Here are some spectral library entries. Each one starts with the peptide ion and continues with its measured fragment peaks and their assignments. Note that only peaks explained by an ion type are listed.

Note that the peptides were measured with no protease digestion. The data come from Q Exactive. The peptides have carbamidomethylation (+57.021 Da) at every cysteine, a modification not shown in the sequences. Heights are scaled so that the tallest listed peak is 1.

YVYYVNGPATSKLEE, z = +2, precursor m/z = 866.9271
235.144/0.92 a2;
259.093/0.21 y2-H2O;
263.139/0.84 b2;
299.139/0.42 internal-YY-CO;
327.134/0.38 internal-YY;
426.203/1.00 b3;
485.270/0.09 internal-PATSK;
518.282/0.19 y4;
561.271/0.19 a4;
589.265/0.15 b4;
605.315/0.18 y5;
706.364/0.16 y6;
874.455/0.27 y8;
931.475/0.37 y9;
1028.495/0.09 y10-NH3;
1045.518/0.53 y10;
1127.559/0.07 y11-NH3;
1144.584/0.31 y11;
1307.643/0.20 y12;
1470.713/0.22 y13
Estimated confidence: 0.99

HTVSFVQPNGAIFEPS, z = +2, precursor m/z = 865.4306
203.103/1.00 y2;
209.092/0.07 internal-EP-H2O;
227.103/0.12 internal-EP;
239.114/0.10 b2;
242.150/0.20 internal-GAI;
269.125/0.11 internal-PNG;
277.118/0.09 internal-FE;
340.163/0.13 internal-QPN;
453.247/0.08 internal-PNGAI;
534.267/0.11 b10++;
569.785/0.07 b11++;
653.339/0.11 b6-H2O;
671.351/0.19 b6;
781.398/0.15 b7-H2O;
799.410/0.60 b7;
931.454/0.08 y9;
1138.566/0.33 b11;
1251.651/0.20 b12;
1398.723/0.08 b13;
1527.761/0.16 b14
Estimated confidence: 0.99